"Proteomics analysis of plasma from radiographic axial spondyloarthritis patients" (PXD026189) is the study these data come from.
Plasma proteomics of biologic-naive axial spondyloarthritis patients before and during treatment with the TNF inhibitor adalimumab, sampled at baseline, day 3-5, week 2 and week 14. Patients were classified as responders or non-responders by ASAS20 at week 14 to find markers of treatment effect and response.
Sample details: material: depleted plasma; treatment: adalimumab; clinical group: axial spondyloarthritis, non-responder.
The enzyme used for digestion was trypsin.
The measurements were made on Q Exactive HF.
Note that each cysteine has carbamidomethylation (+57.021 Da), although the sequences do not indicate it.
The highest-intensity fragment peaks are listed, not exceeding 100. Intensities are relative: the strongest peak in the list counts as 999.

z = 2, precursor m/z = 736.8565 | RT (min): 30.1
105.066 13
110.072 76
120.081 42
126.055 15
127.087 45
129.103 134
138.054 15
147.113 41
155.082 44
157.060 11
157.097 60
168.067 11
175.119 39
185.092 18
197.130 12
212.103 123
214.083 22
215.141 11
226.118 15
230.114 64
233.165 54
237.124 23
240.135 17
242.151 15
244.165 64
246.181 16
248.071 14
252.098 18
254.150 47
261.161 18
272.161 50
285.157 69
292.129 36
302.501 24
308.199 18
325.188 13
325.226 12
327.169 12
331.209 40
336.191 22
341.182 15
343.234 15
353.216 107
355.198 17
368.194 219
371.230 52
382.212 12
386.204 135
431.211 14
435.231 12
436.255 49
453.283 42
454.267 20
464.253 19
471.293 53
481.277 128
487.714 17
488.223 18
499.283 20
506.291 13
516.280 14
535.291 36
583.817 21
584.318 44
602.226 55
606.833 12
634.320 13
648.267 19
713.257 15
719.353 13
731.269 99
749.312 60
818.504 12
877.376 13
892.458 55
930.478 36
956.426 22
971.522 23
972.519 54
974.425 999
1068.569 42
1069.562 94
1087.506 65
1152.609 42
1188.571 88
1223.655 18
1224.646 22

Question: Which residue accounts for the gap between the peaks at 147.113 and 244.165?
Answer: Between the peaks lies a gap of 97.052, matching proline (P), for which the residue mass is 97.053.

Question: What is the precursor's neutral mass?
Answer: M = (m/z − 1.00728) × 2 = 1471.698 Da.

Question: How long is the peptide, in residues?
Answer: Residues: 13.

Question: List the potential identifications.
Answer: GVQTLPQTCDEPK
Probability correct: 99%
Lower-ranked matches: none

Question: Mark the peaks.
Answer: y1 = 147.113, y2 = 244.165, y5 = 648.267, y6 = 749.312, y7 = 877.376, y8 = 974.425, y8 2+ = 487.714, y9 = 1087.506, y10 = 1188.571, b2 = 157.097, b3 = 285.157, b4 = 386.204, b5 = 499.283, y3-H2O = 355.198, y8-H2O = 956.426, b4-H2O = 368.194, b5-H2O = 481.277, a2 = 129.103, a5 = 471.293, int TL-H2O = 197.130, int QT-H2O = 212.103, int TL = 215.141, int PQ = 226.118, int QT = 230.114, int PQT = 327.169, int PQTCD = 602.226, int PQTCDE = 731.269